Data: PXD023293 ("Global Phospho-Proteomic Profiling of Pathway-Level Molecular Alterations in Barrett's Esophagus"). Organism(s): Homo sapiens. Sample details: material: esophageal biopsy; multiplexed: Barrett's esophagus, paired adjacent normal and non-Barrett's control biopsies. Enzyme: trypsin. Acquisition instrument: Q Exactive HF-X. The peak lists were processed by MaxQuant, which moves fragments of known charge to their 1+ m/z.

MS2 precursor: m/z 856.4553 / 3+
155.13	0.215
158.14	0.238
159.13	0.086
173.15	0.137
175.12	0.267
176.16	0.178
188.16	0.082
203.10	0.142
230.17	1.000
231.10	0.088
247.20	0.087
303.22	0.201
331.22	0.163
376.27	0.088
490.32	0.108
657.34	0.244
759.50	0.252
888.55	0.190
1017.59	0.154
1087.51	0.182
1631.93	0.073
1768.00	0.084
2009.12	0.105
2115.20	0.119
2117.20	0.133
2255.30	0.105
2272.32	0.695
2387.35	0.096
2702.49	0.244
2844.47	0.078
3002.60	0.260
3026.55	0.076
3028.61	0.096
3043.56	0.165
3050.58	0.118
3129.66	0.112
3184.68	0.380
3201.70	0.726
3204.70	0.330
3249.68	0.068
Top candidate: TEGDGVYTLNNEK(tmt)QWINK(tmt)
Match probability: 85%
Modified residues: a TMT 6/10/11-plex tag on K13 and a TMT 6/10/11-plex tag on K18 | Share of listed intensity explained: 20% | Cleavages seen: 5 of 17 | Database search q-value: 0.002 | Species: Homo sapiens
What each peak is:
155.13	0.215 "?"
158.14	0.238 "?"
159.13	0.086 "?"
173.15	0.137 "?"
175.12	0.267 "?"
176.16	0.178 "?"
188.16	0.082 "?"
203.10	0.142 "a2"
230.17	1.000 "intact tag"
231.10	0.088 "b2"
247.20	0.087 "?"
303.22	0.201 "?"
331.22	0.163 "?"
376.27	0.088 "y1"
490.32	0.108 "y2"
657.34	0.244 "?"
759.50	0.252 "?"
888.55	0.190 "?"
1017.59	0.154 "?"
1087.51	0.182 "?"
1631.93	0.073 "y9"
1768.00	0.084 "?"
2009.12	0.105 "y12"
2115.20	0.119 "?"
2117.20	0.133 "?"
2255.30	0.105 "?"
2272.32	0.695 "?"
2387.35	0.096 "?"
2702.49	0.244 "?"
2844.47	0.078 "?"
3002.60	0.260 "?"
3026.55	0.076 "?"
3028.61	0.096 "?"
3043.56	0.165 "?"
3050.58	0.118 "?"
3129.66	0.112 "?"
3184.68	0.380 "?"
3201.70	0.726 "?"
3204.70	0.330 "?"
3249.68	0.068 "?"